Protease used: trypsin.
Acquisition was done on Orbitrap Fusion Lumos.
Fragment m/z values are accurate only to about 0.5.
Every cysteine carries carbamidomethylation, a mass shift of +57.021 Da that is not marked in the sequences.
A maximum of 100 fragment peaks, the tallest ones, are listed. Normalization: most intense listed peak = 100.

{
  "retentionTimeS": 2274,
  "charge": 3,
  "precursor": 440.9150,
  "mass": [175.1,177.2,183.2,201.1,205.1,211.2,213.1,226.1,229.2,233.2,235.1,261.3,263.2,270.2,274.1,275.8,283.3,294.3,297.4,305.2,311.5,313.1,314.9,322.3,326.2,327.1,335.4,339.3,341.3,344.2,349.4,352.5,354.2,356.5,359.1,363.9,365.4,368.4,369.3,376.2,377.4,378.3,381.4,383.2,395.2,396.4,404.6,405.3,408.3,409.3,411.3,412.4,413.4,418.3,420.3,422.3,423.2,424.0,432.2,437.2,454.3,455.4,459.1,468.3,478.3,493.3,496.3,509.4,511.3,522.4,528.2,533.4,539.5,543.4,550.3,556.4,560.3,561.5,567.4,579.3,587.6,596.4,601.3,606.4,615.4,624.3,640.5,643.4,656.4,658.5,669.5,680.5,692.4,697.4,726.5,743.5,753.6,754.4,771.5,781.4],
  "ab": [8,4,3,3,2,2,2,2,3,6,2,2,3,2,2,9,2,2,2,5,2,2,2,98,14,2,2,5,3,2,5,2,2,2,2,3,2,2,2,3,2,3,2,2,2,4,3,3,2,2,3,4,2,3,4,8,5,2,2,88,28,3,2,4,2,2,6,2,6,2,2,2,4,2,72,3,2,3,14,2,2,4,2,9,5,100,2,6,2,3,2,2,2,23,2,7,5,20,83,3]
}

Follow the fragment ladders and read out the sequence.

The uncharged mass of the precursor at m/z 440.9150 (3+) is 1319.723 Da.

The y-ion series, read from the C-terminus, with a start of 19.018 (water plus a proton):
y1 175.1: +156.1 = R
y2 322.3: +147.2 = F
y3 437.2: +114.9 = D
y4 550.3: +113.1 = L/I
y5 697.4: +147.1 = F
y6 754.4: +57.0 = G
MH+ exceeds the last y ion by 566.3, corresponding to a gap, not read here

b series, N-terminal residue first, counted from a proton (1.007):
b2 226.1: +225.1 = possibly K/Q + P (order not shown)
b3 339.3: +113.2 = L/I
b4 454.3: +115.0 = D
b5 567.4: +113.1 = L/I
b6 624.3: +56.9 = G
b7 771.5: +147.2 = F

These singly charged ions give only part of the sequence: [gap 225.1]LDLGFLDFR. I and L are not distinguished.

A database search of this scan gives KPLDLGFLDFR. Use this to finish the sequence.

The gap of 225.1 is KP, calculated 225.148.
Total: 1319.724 Da calculated, 1319.723 Da from the precursor.

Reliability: 99%
Peak annotations:
b6 624.3
y2 322.3
y3 437.2
b7 771.5
y4 550.3
b4 454.3
y5 697.4
y6 754.4
b5 567.4
y4²⁺ or b5-NH3²⁺ 275.8
b6-H2O 606.4
y1 175.1
b3 339.3
b4 iso1 455.4
b2 226.1